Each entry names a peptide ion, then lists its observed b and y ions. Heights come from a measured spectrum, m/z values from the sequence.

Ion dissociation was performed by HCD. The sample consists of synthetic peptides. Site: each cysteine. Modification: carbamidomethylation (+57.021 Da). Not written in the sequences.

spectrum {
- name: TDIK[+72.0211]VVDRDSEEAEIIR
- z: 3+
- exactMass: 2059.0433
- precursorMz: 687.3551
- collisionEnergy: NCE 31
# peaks
175.119|72.8 (y1)
201.147|1.0 (y3²⁺)
217.082|49.4 (b2)
288.203|13.1 (y2)
330.166|26.4 (b3)
401.287|9.5 (y3)
530.330|2.1 (y4)
557.791|3.6 (b9²⁺)
601.367|13.1 (y5)
609.310|9.5 (y10²⁺)
666.823|24.8 (y11²⁺)
716.357|66.3 (y12²⁺)
728.419|0.8 (b6)
730.409|5.5 (y6)
765.892|100.0 (y13²⁺)
830.389|4.8 (b14²⁺)
859.452|12.9 (y7)
865.950|86.7 (y14²⁺)
922.492|29.5 (y15²⁺)
943.473|0.6 (b16²⁺)
946.484|6.2 (y8)
980.005|5.4 (y16²⁺)
1061.511|7.0 (y9)
1330.649|2.1 (b11)
}

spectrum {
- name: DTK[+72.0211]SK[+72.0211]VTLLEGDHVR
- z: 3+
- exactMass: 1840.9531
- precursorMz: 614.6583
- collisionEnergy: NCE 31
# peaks
175.119|30.7 (y1)
206.127|3.6 (y3²⁺)
217.082|19.0 (b2)
263.640|0.2 (y4²⁺)
274.187|8.5 (y2)
292.151|8.3 (y5²⁺)
352.677|0.3 (b5²⁺)
356.672|9.3 (y6²⁺)
402.211|0.5 (b6²⁺)
411.246|41.5 (y3)
413.214|20.5 (y7²⁺)
417.198|24.9 (b3)
452.735|3.9 (b7²⁺)
469.756|5.2 (y8²⁺)
504.230|9.0 (b4)
509.277|1.3 (b8²⁺)
520.280|12.9 (y9²⁺)
526.273|7.4 (y4)
569.814|12.7 (y10²⁺)
583.295|75.0 (y5)
630.340|0.5 (b10²⁺)
669.872|15.4 (y11²⁺)
704.346|14.9 (b5)
712.337|100.0 (y6)
803.415|5.6 (b6)
813.446|14.2 (y13²⁺)
825.421|89.6 (y7)
863.970|0.8 (y14²⁺)
904.462|5.9 (b7)
938.505|33.5 (y8)
1017.546|0.2 (b8)
1039.553|51.3 (y9)
1130.630|4.1 (b9)
1138.621|22.8 (y10)
1259.673|0.3 (b10)
1338.738|4.3 (y11)
1425.770|0.5 (y12)
}

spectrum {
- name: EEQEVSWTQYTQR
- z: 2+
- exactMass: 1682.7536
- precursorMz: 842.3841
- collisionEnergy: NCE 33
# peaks
175.119|12.2 (y1)
259.092|6.0 (b2)
303.178|3.9 (y2)
387.151|10.8 (b3)
404.225|10.3 (y3)
516.194|10.2 (b4)
567.289|12.1 (y4)
615.262|1.5 (b5)
695.347|14.3 (y5)
796.395|31.3 (y6)
982.474|24.5 (y7)
1069.506|100.0 (y8)
1168.575|32.9 (y9)
1297.617|18.2 (y10)
1425.676|4.9 (y11)
}

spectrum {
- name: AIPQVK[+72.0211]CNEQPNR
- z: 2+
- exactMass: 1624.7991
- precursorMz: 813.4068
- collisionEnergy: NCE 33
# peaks
175.119|50.0 (y1)
386.215|100.0 (y3)
514.273|39.2 (y4)
643.316|18.7 (y5)
672.820|25.9 (y10²⁺)
757.359|37.9 (y6)
777.888|32.1 (y12²⁺)
}

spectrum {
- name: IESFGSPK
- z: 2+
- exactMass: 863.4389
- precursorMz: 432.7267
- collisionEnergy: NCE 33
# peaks
147.113|19.9 (y1)
243.134|26.5 (b2)
244.166|100.0 (y2)
330.166|2.5 (b3)
331.198|14.0 (y3)
388.219|15.7 (y4)
535.287|13.4 (y5)
622.320|76.6 (y6)
751.362|47.9 (y7)
}

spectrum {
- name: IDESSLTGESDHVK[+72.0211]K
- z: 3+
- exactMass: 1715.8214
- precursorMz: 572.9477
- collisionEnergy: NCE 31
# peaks
147.113|31.3 (y1)
229.118|100.0 (b2)
292.182|1.7 (y4²⁺)
347.229|33.7 (y2)
349.695|0.7 (y5²⁺)
358.161|13.0 (b3)
393.211|12.8 (y6²⁺)
446.297|20.9 (y3)
457.733|0.7 (y7²⁺)
486.243|33.8 (y8²⁺)
532.225|4.4 (b5)
536.767|51.9 (y9²⁺)
583.356|30.6 (y4)
593.309|25.6 (y10²⁺)
636.825|21.6 (y11²⁺)
680.341|26.4 (y12²⁺)
698.383|8.4 (y5)
744.862|20.2 (y13²⁺)
746.357|1.2 (b7)
785.415|44.0 (y6)
785.865|0.4 (b14²⁺)
802.376|41.3 (y14²⁺)
803.378|13.3 (b8)
914.458|12.3 (y7)
971.479|76.6 (y8)
1072.527|85.2 (y9)
1185.611|10.8 (y10)
1272.643|4.8 (y11)
1359.675|4.7 (y12)
}

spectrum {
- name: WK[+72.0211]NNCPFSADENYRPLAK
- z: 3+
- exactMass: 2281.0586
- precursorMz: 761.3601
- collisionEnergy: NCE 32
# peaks
147.113|46.0 (y1)
218.150|43.1 (y2)
308.148|6.9 (b4²⁺)
331.234|12.5 (y3)
374.229|1.7 (y6²⁺)
387.203|59.0 (b2)
428.287|13.3 (y4)
431.251|6.9 (y7²⁺)
495.772|15.6 (y8²⁺)
501.246|14.7 (b3)
553.285|8.7 (y9²⁺)
553.740|2.1 (b8²⁺)
584.388|18.3 (y5)
588.804|1.0 (y10²⁺)
615.289|30.6 (b4)
632.320|17.3 (y11²⁺)
705.854|33.6 (y12²⁺)
747.451|11.0 (y6)
754.381|100.0 (y13²⁺)
849.846|2.9 (b13²⁺)
861.494|18.4 (y7)
872.372|0.4 (b6)
990.537|32.9 (y8)
1048.497|1.1 (y17²⁺)
1068.484|11.5 (b17²⁺)
1105.564|26.4 (y9)
1176.601|29.8 (y10)
1263.633|27.6 (y11)
1507.754|23.8 (y13)
}

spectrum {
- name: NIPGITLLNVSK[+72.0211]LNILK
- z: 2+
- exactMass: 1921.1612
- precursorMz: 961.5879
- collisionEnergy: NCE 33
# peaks
147.113|21.0 (y1)
228.134|36.7 (b2)
260.197|20.7 (y2)
325.187|11.6 (b3)
373.281|10.4 (y3)
382.208|7.9 (b4)
487.324|28.0 (y4)
495.293|7.4 (b5)
596.340|12.2 (b6)
600.408|14.5 (y5)
709.424|16.2 (b7)
800.524|12.6 (y6)
848.024|31.3 (y15²⁺)
887.556|71.1 (y7)
986.624|37.0 (y8)
1100.667|100.0 (y9)
1213.751|70.5 (y10)
1322.768|9.6 (b12)
1326.836|37.5 (y11)
1427.883|53.6 (y12)
1597.989|10.5 (y14)
1695.042|35.6 (y15)
}

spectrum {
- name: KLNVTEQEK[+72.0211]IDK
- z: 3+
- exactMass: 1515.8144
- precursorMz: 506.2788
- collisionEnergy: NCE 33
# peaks
147.113|48.9 (y1)
242.186|9.5 (b2)
262.140|100.0 (y2)
278.676|5.4 (b5²⁺)
288.174|6.7 (y4²⁺)
356.229|48.0 (b3)
375.224|61.7 (y3)
416.724|3.0 (y6²⁺)
455.298|86.3 (b4)
556.345|26.7 (b5)
575.340|84.7 (y4)
685.388|31.3 (b6)
704.383|79.8 (y5)
813.446|12.1 (b7)
832.441|46.2 (y6)
942.489|12.5 (b8)
961.484|26.0 (y7)
1062.531|6.5 (y8)
1142.605|3.9 (b9)
}

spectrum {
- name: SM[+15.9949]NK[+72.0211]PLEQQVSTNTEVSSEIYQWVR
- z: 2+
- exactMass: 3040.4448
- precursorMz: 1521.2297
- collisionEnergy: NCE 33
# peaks
175.119|52.6 (y1)
235.075|52.9 (b2)
274.187|12.0 (y2)
349.118|20.7 (b3)
460.267|46.9 (y3)
549.234|100.0 (b4)
588.325|45.4 (y4)
751.389|57.0 (y5)
759.371|19.8 (b6)
864.473|27.8 (y6)
888.409|18.8 (b15²⁺)
888.413|18.8 (b7)
993.515|14.4 (y7)
1080.547|28.3 (y8)
1144.530|21.5 (b9)
1167.579|81.2 (y9)
1266.648|35.5 (y10)
1395.690|34.5 (y11)
1496.738|27.7 (y12)
1610.781|32.9 (y13)
1798.861|57.4 (y15)
1897.929|16.4 (y16)
}

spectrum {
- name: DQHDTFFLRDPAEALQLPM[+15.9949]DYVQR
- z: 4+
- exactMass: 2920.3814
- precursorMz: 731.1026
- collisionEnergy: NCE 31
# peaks
175.119|14.3 (y1)
244.093|11.7 (b2)
248.593|1.6 (b4²⁺)
303.178|3.8 (y2)
381.152|2.1 (b3)
402.246|8.3 (y3)
462.716|40.6 (y7²⁺)
496.179|5.3 (b4)
519.258|13.3 (y8²⁺)
524.907|4.6 (b13³⁺)
565.309|8.7 (y4)
597.226|5.3 (b5)
638.291|3.0 (b10²⁺)
680.336|15.7 (y5)
686.818|1.8 (b11²⁺)
744.295|4.7 (b6)
775.388|0.7 (y13²⁺)
786.857|50.0 (b13²⁺)
822.376|100.0 (b14²⁺)
827.372|10.6 (y6)
878.918|20.4 (b15²⁺)
891.363|4.3 (b7)
924.424|74.5 (y7)
942.947|27.1 (b16²⁺)
959.478|1.2 (y16²⁺)
999.489|4.9 (b17²⁺)
1004.447|6.1 (b8)
1160.548|0.7 (b9)
1165.567|5.4 (y9)
1275.575|2.0 (b10)
1349.688|2.6 (y11)
1443.665|0.5 (b12)
1643.745|0.8 (b14)
1756.829|1.9 (b15)
}

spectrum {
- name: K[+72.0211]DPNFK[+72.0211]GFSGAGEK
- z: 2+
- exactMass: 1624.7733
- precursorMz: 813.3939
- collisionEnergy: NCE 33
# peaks
147.113|20.3 (y1)
276.155|3.6 (y2)
316.150|41.6 (b2)
333.177|14.6 (y3)
404.214|7.9 (y4)
413.203|4.9 (b3)
461.235|20.7 (y5)
476.740|3.1 (y9²⁺)
527.246|3.0 (b4)
548.267|26.5 (y6)
647.309|7.3 (b11²⁺)
655.822|64.8 (y12²⁺)
674.314|12.3 (b5)
695.336|16.3 (y7)
752.357|100.0 (y8)
874.430|4.2 (b6)
952.473|54.2 (y9)
1099.542|53.7 (y10)
1213.585|21.7 (y11)
1222.574|3.7 (b10)
1293.611|9.7 (b11)
1310.638|64.4 (y12)
1425.664|6.9 (y13)
}

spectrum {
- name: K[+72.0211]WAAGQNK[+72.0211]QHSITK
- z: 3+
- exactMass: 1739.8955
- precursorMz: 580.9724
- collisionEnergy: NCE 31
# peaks
147.113|50.8 (y1)
248.160|28.6 (y2)
293.171|4.3 (y5²⁺)
361.245|5.7 (y3)
387.203|28.1 (b2)
414.704|0.4 (b7²⁺)
448.277|24.0 (y4)
457.259|9.5 (y7²⁺)
458.240|25.2 (b3)
514.280|3.9 (y8²⁺)
514.762|8.3 (b8²⁺)
529.277|6.2 (b4)
585.336|21.6 (y5)
586.298|7.4 (b5)
606.820|28.2 (y10²⁺)
642.339|33.3 (y11²⁺)
647.320|1.8 (b10²⁺)
677.857|100.0 (y12²⁺)
713.394|13.6 (y6)
770.897|25.5 (y13²⁺)
828.400|5.7 (b7)
913.510|13.8 (y7)
1027.553|9.4 (y8)
1156.575|0.5 (b9)
1212.633|4.7 (y10)
1283.670|2.4 (y11)
}

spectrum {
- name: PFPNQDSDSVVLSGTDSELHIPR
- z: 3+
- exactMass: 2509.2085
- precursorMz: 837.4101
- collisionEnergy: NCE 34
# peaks
175.119|100.0 (y1)
245.128|27.0 (b2)
261.661|6.7 (y4²⁺)
272.172|76.9 (y2)
385.256|18.6 (y3)
534.278|17.2 (y9²⁺)
635.399|10.2 (y5)
699.310|8.6 (b6)
851.473|32.8 (y7)
966.500|25.7 (y8)
988.401|10.5 (b9)
1067.548|14.4 (y9)
1087.469|13.1 (b10)
1124.569|37.2 (y10)
1186.537|17.7 (b11)
1211.601|73.4 (y11)
1324.686|35.2 (y12)
1423.754|12.5 (y13)
}